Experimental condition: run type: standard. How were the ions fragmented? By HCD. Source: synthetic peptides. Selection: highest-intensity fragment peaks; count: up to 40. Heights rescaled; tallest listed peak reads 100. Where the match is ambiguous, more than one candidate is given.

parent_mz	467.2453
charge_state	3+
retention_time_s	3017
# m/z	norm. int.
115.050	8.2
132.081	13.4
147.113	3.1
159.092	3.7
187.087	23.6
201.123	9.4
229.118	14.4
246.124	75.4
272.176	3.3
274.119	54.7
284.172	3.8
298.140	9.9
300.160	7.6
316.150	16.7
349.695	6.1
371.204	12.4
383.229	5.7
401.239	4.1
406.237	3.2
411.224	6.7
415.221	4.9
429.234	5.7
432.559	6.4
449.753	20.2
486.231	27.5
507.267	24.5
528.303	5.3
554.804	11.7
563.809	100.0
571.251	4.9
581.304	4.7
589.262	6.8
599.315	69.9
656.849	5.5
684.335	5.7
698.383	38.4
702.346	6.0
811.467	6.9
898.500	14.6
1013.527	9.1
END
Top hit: SWLDSLVLDSHK
Match probability: 99%
Runners-up: nothing close
Elemental formula: C63H98N16O20 | Calculated mass: 1398.7143 Da | Error: -0.2 ppm | Explained intensity: 88% | Backbone bonds with an ion: 11 of 11 | Neutral mass: 1398.714 Da | Order taken from the database: none
Peak annotations: 563.809 y(10)²⁺ | 246.124 a(2) | 599.315 y(5) | 274.119 b(2) | 698.383 y(6) | 486.231 y(4) | 507.267 y(9)²⁺ | 449.753 y(8)²⁺ | 316.150 int. LDS | 898.500 y(8) | 229.118 int. LD | 371.204 y(3) | 554.804 y(10)-H2O²⁺ | 298.140 int. LDS-H2O | 201.123 int. SL | 1013.527 y(9) | 300.160 y(5)²⁺ | 811.467 y(7) | 589.262 b(5) | 349.695 y(6)²⁺ | 702.346 b(6) | 429.234 int. LDSL | 684.335 b(6)-H2O | 656.849 y(11)²⁺ | 415.221 int. DSLV | 571.251 b(5)-H2O | 581.304 y(5)-H2O | 284.172 y(2) | 159.092 imm. W | 406.237 y(7)²⁺ | 147.113 y(1)